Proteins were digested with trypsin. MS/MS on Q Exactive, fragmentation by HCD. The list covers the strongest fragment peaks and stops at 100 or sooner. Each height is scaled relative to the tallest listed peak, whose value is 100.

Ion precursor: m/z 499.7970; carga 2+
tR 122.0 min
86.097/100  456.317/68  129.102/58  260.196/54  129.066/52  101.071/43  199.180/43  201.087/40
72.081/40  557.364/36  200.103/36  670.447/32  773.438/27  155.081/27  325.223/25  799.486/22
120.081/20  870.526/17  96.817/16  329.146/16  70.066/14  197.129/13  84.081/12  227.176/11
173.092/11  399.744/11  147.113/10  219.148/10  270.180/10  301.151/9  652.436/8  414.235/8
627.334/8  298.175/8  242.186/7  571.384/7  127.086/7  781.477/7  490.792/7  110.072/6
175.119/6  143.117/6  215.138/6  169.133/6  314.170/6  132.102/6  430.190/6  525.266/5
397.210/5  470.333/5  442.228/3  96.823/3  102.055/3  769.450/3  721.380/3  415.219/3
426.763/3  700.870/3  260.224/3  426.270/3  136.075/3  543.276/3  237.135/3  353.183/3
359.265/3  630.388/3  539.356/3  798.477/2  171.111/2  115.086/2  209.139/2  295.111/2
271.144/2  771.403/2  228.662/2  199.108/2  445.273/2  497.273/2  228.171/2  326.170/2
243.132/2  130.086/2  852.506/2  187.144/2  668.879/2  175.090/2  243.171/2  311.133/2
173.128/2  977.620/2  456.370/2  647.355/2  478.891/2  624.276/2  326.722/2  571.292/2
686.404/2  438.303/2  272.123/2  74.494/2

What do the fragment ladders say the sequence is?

Precursor (2+) at m/z 499.7970: neutral mass 997.579 Da.

For the y series, read from the C-terminus and start from water plus a proton (19.018):
y1 132.102: +113.084 = L/I
y2 260.196: +128.094 = K
y3 359.265: +99.069 = V
y4 456.317: +97.052 = P
y5 557.364: +101.047 = T
y6 670.447: +113.083 = L/I
y7 799.486: +129.039 = E
y8 870.526: +71.040 = A
Beyond the last y ion, up to the whole peptide (MH+): 128.06 = tentatively Q, or A + G, order unknown

b series | from N-terminus | start H+ (1.007):
b? 129.066: +128.059 = tentatively Q, or A + G, order unknown
b? 200.103: +71.037 = A
b? 329.146: +129.043 = E
b? 442.228: +113.082 = L/I
b? 543.276: +101.048 = T

From these steps alone: {128.059}AELTPVKL. Any L could be I.

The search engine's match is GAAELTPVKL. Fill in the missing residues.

GA weighs 128.059, for the gap of 128.059.
Calculated mass 997.581 Da; observed 997.579 Da.

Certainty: 99%
Matched peaks: 70.066 (immonium P) | 72.081 (immonium V) | 84.081 (immonium K-NH3) | 86.097 (immonium L/I) | 101.071 (a2) | 102.055 (immonium E) | 129.066 (b2) | 132.102 (y1) | 169.133 (internal PV-CO) | 171.111 (internal TP-CO) | 173.092 (internal AE-CO) | 187.144 (internal LT-CO) | 197.129 (internal PV) | 199.108 (internal TP) | 200.103 (b3) | 201.087 (internal AE) | 215.138 (internal LT) | 228.171 (internal VK) | 242.186 (y2-H2O) | 243.132 (internal EL) | 243.171 (y2-NH3) | 260.196 (y2) | 270.180 (y5-H2O++) | 272.123 (internal AAE) | 298.175 (internal TPV) | 301.151 (a4) | 311.133 (b4-H2O) | 314.170 (internal AEL) | 325.223 (internal PVK) | 326.722 (y6-H2O++) | 329.146 (b4) | 359.265 (y3) | 414.235 (a5) | 415.219 (internal AELT) | 426.270 (internal TPVK) | 426.763 (y8-H2O++) | 438.303 (y4-H2O) | 442.228 (b5) | 456.317 (y4) | 490.792 (parent-H2O++) | 525.266 (b6-H2O) | 539.356 (y5-H2O) | 543.276 (b6) | 557.364 (y5) | 652.436 (y6-H2O) | 670.447 (y6) | 721.380 (b8-H2O) | 781.477 (y7-H2O) | 799.486 (y7) | 870.526 (y8)